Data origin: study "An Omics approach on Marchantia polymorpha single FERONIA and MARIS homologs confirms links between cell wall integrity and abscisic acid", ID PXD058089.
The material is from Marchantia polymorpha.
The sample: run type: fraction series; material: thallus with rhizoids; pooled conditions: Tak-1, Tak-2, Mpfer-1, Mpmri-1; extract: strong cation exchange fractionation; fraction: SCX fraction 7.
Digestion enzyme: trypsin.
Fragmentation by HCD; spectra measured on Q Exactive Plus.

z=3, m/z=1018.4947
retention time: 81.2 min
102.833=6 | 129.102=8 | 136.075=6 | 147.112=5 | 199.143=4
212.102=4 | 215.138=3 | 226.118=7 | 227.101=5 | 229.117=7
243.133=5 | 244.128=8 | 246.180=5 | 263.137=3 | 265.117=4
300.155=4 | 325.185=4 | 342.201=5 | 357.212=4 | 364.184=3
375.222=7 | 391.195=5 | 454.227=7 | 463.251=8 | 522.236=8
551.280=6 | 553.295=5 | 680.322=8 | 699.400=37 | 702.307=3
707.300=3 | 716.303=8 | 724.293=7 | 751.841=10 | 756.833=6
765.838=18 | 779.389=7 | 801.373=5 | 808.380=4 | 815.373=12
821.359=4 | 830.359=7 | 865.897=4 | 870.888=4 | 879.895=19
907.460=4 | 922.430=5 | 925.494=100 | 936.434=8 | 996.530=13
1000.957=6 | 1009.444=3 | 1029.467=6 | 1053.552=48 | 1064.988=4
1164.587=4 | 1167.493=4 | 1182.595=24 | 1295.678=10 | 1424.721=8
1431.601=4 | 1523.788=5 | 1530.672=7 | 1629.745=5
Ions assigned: [(147.11, "y1 +K"), (246.18, "y2 +V"), (375.22, "y3 +E"), (699.40, "y6 +PNI"), (925.49, "y8 +PE"), (463.25, "y8^2"), (996.53, "y9 +A"), (1053.55, "y10 +G"), (1182.60, "y11 +E"), (1295.68, "y12 +L"), (1424.72, "y13 +E"), (1523.79, "y14 +V"), (244.13, "b2 +DK"), (391.20, "b3 +F"), (522.24, "b4 +M"), (724.29, "b6 +SD"), (1167.49, "b10"), (1431.60, "b12 +TY"), (716.30, "b12^2"), (1530.67, "b13 +V"), (765.84, "b13^2"), (1629.75, "b14 +V"), (815.37, "b14^2"), (879.90, "b15^2 +E"), (936.43, "b16^2 +L"), (1000.96, "b17^2 +E"), (1029.47, "b18^2 +G"), (1064.99, "b19^2 +A"), (129.10, "y1-18"), (357.21, "y3-18"), (1164.59, "y11-18"), (226.12, "b2-18"), (227.10, "b2-17"), (707.30, "b12-18^2"), (756.83, "b13-18^2"), (870.89, "b15-18^2"), (199.14, "internal-VV"), (212.10, "internal-PN"), (215.14, "internal-EL-28"), (229.12, "internal-VE"), (243.13, "internal-EL"), (263.14, "internal-YV"), (265.12, "internal-TY"), (300.16, "internal-LEG"), (325.19, "internal-PNI"), (342.20, "internal-VEL"), (364.18, "internal-TYV"), (454.23, "internal-EPNI"), (551.28, "internal-PEPNI"), (553.30, "internal-PNIEV"), (680.32, "internal-PEPNIE"), (136.08, "Imm-Y")]
ID: DKFMSDGKEETYVVELEGAPEPNIEVK
Conf.: 99%
Alternatives: n/a
Chemical formula: C134H209N31O48S
Calculated monoisotopic mass: 3052.4587 Da
Order taken from the database: D1-K2, S5-D6, G7-E10, T11-Y12, P20-E21, P22-I24